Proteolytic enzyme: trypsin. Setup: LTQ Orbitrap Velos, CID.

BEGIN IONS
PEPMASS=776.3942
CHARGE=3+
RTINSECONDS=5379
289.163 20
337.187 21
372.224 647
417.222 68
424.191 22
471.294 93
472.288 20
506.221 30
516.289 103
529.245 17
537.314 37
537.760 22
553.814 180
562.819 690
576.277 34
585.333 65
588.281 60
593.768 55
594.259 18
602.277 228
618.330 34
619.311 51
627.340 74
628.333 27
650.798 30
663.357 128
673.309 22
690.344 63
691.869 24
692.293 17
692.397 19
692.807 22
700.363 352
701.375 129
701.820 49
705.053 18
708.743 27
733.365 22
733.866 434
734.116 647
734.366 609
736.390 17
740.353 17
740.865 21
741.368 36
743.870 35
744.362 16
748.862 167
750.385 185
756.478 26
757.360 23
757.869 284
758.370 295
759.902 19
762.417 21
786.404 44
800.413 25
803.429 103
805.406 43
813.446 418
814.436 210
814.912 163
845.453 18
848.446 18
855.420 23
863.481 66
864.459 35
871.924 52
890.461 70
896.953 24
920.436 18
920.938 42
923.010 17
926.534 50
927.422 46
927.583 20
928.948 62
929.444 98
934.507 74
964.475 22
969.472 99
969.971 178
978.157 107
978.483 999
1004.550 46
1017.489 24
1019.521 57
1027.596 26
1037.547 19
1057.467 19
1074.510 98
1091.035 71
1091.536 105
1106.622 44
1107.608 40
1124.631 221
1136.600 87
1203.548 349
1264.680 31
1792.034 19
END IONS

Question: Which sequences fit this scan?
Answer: GEFNKGFFFEPTLIDNVPQK, probability 99%

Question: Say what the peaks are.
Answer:
- 372.224: y3
- 471.294: y4
- 585.333: y5
- 700.363: y6
- 813.446: y7
- 926.534: y8
- 1124.631: y10
- 562.819: y10 2+
- 627.340: y11 2+
- 576.277: b5
- 1074.510: b9
- 537.760: b9 2+
- 1203.548: b10
- 602.277: b10 2+
- 650.798: b11 2+
- 757.869: b13 2+
- 871.924: b15 2+
- 928.948: b16 2+
- 978.483: b17 2+
- 1091.035: b19 2+
- 1106.622: y10-H2O
- 1107.608: y10-NH3
- 553.814: y10-H2O 2+
- 618.330: y11-H2O 2+
- 691.869: y12-H2O 2+
- 1057.467: b9-NH3
- 529.245: b9-NH3 2+
- 593.768: b10-NH3 2+
- 692.807: b12-NH3 2+
- 748.862: b13-H2O 2+
- 805.406: b14-H2O 2+
- 920.436: b16-NH3 2+
- 969.472: b17-H2O 2+
- 969.971: b17-NH3 2+
- 758.370: b13 2+ M+1
- 929.444: b16 2+ M+1
- 1091.536: b19 2+ M+1